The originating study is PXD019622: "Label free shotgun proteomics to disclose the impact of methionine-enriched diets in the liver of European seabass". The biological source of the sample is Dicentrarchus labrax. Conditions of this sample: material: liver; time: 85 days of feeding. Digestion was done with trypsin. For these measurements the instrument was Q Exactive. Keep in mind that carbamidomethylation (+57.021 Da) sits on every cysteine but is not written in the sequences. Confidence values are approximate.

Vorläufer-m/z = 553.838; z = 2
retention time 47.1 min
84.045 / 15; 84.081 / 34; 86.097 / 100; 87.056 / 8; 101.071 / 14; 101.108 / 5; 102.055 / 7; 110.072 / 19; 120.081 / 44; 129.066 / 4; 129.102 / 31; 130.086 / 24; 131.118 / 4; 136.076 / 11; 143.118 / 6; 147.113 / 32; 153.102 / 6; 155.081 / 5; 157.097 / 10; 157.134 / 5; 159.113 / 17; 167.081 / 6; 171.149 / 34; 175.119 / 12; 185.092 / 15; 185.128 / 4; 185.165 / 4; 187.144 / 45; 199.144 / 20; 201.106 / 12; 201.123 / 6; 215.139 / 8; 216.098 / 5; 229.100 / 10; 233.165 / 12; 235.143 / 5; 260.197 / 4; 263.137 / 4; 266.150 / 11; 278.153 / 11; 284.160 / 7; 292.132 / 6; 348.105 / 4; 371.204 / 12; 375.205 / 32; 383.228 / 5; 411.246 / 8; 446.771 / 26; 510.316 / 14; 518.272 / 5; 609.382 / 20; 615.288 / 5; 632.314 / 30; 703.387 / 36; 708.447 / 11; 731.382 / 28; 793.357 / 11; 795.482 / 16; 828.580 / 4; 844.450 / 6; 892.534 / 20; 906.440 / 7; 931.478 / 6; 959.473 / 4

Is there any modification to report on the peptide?
None.

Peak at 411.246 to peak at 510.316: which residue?
Gap: 99.070 | Match: valine (V) | Residue mass: 99.068

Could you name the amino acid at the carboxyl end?
Arginine, symbol R.

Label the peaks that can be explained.
175.119 y1+, 411.246 y3+, 510.316 y4+, 609.382 y5+, 708.447 y6+, 795.482 y7+, 892.534 y8+, 446.771 y8++, 215.139 b2+, 187.144 a2+, 266.150 int PSV-H2O, 284.160 int PSV, 383.228 int PSVV, 86.097 immonium L/I, 110.072 immonium H

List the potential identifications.
TLPSVVVHVR (firm, 99%)

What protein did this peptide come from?
RRM domain-containing protein (LOC127362630, A0A8C4HIL3), residues 34 to 43.

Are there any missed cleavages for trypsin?
None present.

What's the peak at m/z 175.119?
Ion: y1+. m/z: 175.119. Corresponds to the last residue (R), charge 1+.

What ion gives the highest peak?
The m/z 86.097 peak is immonium L/I, meaning the immonium ion of leucine or isoleucine.